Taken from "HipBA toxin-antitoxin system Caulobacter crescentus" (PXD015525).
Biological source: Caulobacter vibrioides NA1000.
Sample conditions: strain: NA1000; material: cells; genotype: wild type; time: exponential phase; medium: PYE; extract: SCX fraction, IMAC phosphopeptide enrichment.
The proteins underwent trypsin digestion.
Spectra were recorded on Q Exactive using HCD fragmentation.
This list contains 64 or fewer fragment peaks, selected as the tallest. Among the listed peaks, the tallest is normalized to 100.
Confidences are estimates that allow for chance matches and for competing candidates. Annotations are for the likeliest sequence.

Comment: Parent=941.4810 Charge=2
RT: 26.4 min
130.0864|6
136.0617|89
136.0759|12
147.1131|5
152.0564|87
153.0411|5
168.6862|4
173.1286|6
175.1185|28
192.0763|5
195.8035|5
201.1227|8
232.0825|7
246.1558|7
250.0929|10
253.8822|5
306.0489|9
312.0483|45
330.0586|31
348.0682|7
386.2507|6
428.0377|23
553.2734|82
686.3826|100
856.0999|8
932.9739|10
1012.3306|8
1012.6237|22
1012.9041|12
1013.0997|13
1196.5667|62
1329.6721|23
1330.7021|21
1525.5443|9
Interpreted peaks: y1 +R 175.1185, y2 +A 246.1558, y6 686.3826, y12 1329.6721, b5 553.2734, b11 1196.5667
Best candidate: [-17.0265]-QLRGDPNAFVDPTELAR (prob. 90%)
PTMs: cyclisation to pyroglutamate on the N-terminus | Calculated mass: 1880.9381 Da | Intensity explained: 39% | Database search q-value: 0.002 | Source protein: Beta-lactamase, type II (CCNA_02223, A0A0H3C8I8) | Position in protein: 250-266 | Observed mass: 1880.947 Da | Residues whose order the peaks leave open: Q1-D5, P6-D11, P12-L15